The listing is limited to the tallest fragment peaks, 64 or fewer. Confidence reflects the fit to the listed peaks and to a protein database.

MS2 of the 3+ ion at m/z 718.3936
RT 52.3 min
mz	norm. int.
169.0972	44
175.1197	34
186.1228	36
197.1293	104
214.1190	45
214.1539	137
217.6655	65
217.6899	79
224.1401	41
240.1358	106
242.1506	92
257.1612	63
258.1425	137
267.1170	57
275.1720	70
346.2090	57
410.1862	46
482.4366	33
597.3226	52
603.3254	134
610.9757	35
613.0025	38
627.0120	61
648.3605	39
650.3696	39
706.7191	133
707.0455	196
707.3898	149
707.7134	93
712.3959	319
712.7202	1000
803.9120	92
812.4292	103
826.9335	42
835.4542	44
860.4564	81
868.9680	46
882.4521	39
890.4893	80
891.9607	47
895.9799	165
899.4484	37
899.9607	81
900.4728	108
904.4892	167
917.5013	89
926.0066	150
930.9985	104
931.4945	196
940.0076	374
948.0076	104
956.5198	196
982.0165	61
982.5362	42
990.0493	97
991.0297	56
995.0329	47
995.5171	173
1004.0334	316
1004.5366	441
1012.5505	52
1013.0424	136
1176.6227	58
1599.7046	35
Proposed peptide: QLLEELERQRQAELAAQK (99%)
Monoisotopic mass: 2152.1600 Da
Precursor mass error: -0.5 ppm
Bond coverage: 8 of 17
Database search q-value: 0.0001
Source protein: Arginine and glutamate-rich protein 1 (Arglu1, Q3UL36)
Residues: 169-186
Precursor neutral mass: 2152.159 Da
Residues the ladder does not order: Q1-L2, L3-E4, E5-R10, Q11-E13
Fragment matches:
275.1720  y2
346.2090  y3
835.4542  y14++
956.5198  y16++
242.1506  b2
648.3605  b10++
812.4292  b13++
868.9680  b14++
904.4892  b15++
940.0076  b16++
1004.0334  b17++
257.1612  y2-H2O
258.1425  y2-NH3
826.9335  y14-NH3++
948.0076  y16-NH3++
1004.5366  y17-NH3++
224.1401  b2-H2O
803.9120  b13-NH3++
860.4564  b14-NH3++
895.9799  b15-NH3++
930.9985  b16-H2O++
931.4945  b16-NH3++
995.0329  b17-H2O++
995.5171  b17-NH3++
214.1539  a2
712.7202  precursor-NH3+++

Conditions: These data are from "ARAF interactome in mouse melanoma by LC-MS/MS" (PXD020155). The sample originates from Mus musculus. Recorded for this sample: strain: NRAS-mutated mouse melanoma cells; material: cultured melanoma cells; medium: HAM F-12 with 10% fetal bovine serum; extract: anti-ARAF immunoprecipitation, on-bead tryptic digest. The protein sample was treated with trypsin for digestion. MS/MS on Q Exactive HF-X, fragmentation by HCD.